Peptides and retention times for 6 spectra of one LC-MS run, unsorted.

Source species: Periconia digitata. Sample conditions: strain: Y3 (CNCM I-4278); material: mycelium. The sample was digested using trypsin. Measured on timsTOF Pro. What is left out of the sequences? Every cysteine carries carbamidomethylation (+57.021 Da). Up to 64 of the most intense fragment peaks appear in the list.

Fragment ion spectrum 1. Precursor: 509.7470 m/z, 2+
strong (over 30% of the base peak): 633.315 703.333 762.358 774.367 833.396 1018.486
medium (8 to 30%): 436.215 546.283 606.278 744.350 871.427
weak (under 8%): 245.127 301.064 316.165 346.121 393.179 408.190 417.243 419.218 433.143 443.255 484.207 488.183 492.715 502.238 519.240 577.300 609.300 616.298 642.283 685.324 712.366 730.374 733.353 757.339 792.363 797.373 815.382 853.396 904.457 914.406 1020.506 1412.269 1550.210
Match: FPAPSTENR
Estimated probability: 0.98
Not ruled out: -
Labelled peaks: 519.240: y4 | 606.278: y5 | 703.333: y6 | 774.367: y7 | 871.427: y8 | 436.215: y8²⁺ | 245.127: b2 | 316.165: b3 | 685.324: y6-H2O | 757.339: y7-NH3 | 853.396: y8-H2O | 1018.486: precursor
Likely also present: DAAESELER [z=2] - 417.243: y3 | 546.283: y4 | 633.315: y5 | 762.358: y6 | 833.396: y7
Elution time: 11.9 minutes

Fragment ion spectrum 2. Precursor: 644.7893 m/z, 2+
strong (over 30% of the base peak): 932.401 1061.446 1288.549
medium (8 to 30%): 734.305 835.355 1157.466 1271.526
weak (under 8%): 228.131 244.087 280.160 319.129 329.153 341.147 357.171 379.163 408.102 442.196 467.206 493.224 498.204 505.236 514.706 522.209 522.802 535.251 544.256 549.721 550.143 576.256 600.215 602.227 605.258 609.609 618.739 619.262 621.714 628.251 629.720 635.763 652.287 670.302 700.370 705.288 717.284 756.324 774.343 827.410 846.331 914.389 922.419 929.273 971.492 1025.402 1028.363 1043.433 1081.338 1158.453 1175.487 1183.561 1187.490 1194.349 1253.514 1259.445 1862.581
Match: INEPTDNSNER
Estimated probability: 0.99
Not ruled out: -
Labelled peaks: 505.236: y4 | 734.305: y6 | 835.355: y7 | 932.401: y8 | 1061.446: y9 | 1175.487: y10 | 228.131: b2 | 357.171: b3 | 670.302: b6 | 717.284: y6-NH3 | 914.389: y8-H2O | 1043.433: y9-H2O | 1157.466: y10-H2O | 1158.453: y10-NH3 | 652.287: b6-H2O | 341.147: int NEP
Elution time: 6.5 minutes

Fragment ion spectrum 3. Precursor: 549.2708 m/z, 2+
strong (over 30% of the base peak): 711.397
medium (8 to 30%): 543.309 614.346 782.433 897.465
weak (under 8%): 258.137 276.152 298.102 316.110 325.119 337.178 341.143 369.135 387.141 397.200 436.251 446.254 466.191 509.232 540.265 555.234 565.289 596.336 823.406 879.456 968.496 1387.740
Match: EADAPAPAVEK
Estimated probability: 0.99
Not ruled out: -
Labelled peaks: 276.152: y2 | 446.254: y4 | 543.309: y5 | 614.346: y6 | 711.397: y7 | 782.433: y8 | 897.465: y9 | 968.496: y10 | 316.110: b3 | 387.141: b4 | 555.234: b6 | 596.336: y6-H2O | 879.456: y9-H2O | 298.102: b3-H2O | 369.135: b4-H2O | 466.191: b5-H2O | 540.265: precursor-H2O²⁺ | 436.251: int PAPAV | 565.289: int PAPAVE
Elution time: 11.0 minutes

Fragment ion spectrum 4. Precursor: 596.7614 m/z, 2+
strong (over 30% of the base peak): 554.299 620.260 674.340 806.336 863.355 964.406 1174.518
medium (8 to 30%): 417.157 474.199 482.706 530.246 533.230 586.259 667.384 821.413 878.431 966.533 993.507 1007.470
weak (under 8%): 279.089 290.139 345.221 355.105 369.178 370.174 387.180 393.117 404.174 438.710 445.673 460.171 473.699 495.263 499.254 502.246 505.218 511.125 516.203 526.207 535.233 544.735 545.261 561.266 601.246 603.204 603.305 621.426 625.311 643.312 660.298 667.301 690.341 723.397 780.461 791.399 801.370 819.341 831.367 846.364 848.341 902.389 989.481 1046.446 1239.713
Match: DITGWSENDR
Estimated probability: 0.99
Not ruled out: -
Labelled peaks: 290.139: y2 | 533.230: y4 | 620.260: y5 | 806.336: y6 | 863.355: y7 | 964.406: y8 | 482.706: y8²⁺ | 387.180: b4 | 660.298: b6 | 516.203: y4-NH3 | 473.699: y8-H2O²⁺ | 474.199: y8-NH3²⁺ | 530.246: y9-H2O²⁺ | 369.178: b4-H2O
Likely also present: ANEGFAEELGR [z=2] - 345.221: y3 | 603.305: y5 | 674.340: y6 | 821.413: y7 | 848.341: b8 | 878.431: y8 | 1007.470: y9
Elution time: 20.8 minutes

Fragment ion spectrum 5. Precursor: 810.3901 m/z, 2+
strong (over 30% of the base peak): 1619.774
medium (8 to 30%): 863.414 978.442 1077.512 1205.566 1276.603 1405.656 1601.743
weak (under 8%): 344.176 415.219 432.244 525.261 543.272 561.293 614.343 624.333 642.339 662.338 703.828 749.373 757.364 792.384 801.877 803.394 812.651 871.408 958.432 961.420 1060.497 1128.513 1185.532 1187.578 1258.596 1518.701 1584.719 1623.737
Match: TLEAQVDNSTSGIER
Estimated probability: 0.99
Not ruled out: -
Labelled peaks: 561.293: y5 | 662.338: y6 | 749.373: y7 | 863.414: y8 | 978.442: y9 | 1077.512: y10 | 1205.566: y11 | 1276.603: y12 | 1405.656: y13 | 344.176: b3 | 415.219: b4 | 543.272: b5 | 642.339: b6 | 757.364: b7 | 871.408: b8 | 958.432: b9 | 961.420: y9-NH3 | 1258.596: y12-H2O | 525.261: b5-H2O | 624.333: b6-H2O | 1128.513: b11-H2O | 1185.532: b12-H2O | 614.343: a6 | 801.877: precursor-NH3²⁺ | 1619.774: precursor
Elution time: 19.4 minutes

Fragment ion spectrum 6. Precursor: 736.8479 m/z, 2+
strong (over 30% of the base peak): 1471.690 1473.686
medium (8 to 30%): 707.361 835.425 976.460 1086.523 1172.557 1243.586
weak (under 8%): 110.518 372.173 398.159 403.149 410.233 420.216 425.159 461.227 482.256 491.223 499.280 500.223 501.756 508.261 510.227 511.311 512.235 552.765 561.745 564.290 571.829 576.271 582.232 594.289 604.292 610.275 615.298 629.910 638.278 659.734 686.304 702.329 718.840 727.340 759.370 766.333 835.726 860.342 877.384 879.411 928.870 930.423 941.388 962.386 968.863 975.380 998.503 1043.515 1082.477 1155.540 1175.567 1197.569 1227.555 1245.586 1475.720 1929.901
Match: TQASSYQLSSSGTR
Estimated probability: 0.99
Not ruled out: -
Labelled peaks: 420.216: y4 | 594.289: y6 | 707.361: y7 | 835.425: y8 | 998.503: y9 | 1172.557: y11 | 1243.586: y12 | 638.278: b6 | 766.333: b7 | 879.411: b8 | 576.271: y6-H2O | 1155.540: y11-NH3
Elution time: 11.2 minutes